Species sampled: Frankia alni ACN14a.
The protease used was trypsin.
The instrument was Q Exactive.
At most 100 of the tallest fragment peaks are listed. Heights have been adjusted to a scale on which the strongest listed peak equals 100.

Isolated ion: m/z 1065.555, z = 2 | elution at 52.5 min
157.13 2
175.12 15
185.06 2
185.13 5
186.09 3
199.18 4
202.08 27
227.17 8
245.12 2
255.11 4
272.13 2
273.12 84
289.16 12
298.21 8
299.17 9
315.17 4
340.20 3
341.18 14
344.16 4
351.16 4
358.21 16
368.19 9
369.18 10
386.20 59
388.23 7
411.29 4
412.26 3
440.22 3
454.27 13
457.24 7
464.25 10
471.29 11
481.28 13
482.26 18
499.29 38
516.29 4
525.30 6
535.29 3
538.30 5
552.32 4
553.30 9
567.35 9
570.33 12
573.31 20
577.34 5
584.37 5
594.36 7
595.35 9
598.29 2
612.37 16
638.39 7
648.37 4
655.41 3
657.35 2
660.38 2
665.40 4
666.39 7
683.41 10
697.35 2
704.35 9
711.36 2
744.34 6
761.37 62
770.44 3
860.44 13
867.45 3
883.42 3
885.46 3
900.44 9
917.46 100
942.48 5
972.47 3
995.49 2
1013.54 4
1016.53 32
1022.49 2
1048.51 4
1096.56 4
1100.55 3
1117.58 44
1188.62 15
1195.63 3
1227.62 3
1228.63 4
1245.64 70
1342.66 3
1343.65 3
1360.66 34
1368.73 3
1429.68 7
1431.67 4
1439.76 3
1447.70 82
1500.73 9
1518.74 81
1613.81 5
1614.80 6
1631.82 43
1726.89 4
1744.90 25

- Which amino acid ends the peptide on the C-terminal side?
  R, that is, arginine.

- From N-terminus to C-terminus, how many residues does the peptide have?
  Residue count: 22.

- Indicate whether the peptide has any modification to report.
  None to report.

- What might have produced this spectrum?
  SNAILLASDGATVGVGMGQVNR
Reliability: confident, 99%

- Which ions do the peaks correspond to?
  917.46,y9
273.12,b3
1447.70,y15
1518.74,y16
1245.64,y13
761.37,y7
386.20,b4
1117.58,y11
1631.82,y17
499.29,b5
1360.66,y14
1016.53,y10
202.08,b2
1744.90,y18
573.31,y5
482.26,b5-NH3
358.21,a4
612.37,b6
1188.62,y12
175.12,y1
860.44,y8
481.28,b5-H2O
289.16,y2
471.29,a5
369.18,b4-NH3
683.41,b7
368.19,b4-H2O
704.35,y6
900.44,y9-NH3
1500.73,y16-H2O
595.35,b6-NH3
299.17,NAI internal
298.21,AIL internal
227.17,IL internal
594.36,b6-H2O
388.23,y3
666.39,b7-NH3
1429.68,y15-H2O
1614.80,y17-H2O isotope
744.34,y7-NH3
942.48,b10
185.13,AI internal
584.37,a6
1613.81,y17-H2O
516.29,y4
1096.56,b12-H2O
1013.54,b11
665.40,b7-H2O
255.11,b3-H2O
199.18,IL-CO internal
411.29,AILL internal
1726.89,y18-H2O
412.26,NAIL internal
1343.65,y14-H2O isotope
186.09,NA internal
1342.66,y14-H2O
1195.63,b13-H2O
1227.62,y13-H2O
770.44,b8
867.45,b9-H2O
885.46,b9
655.41,a7
1100.55,y11-NH3
245.12,a3
272.13,y2-NH3
185.06,b2-NH3
157.13,AI-CO internal

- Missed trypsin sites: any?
  Zero.

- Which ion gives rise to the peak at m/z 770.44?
  The identity of the m/z 770.44 peak is b8: the first 8 residues (SNAILLAS), charge 1+.

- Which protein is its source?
  Bifunctional purine biosynthesis protein PurH (purH, Q0RRJ4), residues 451 to 472.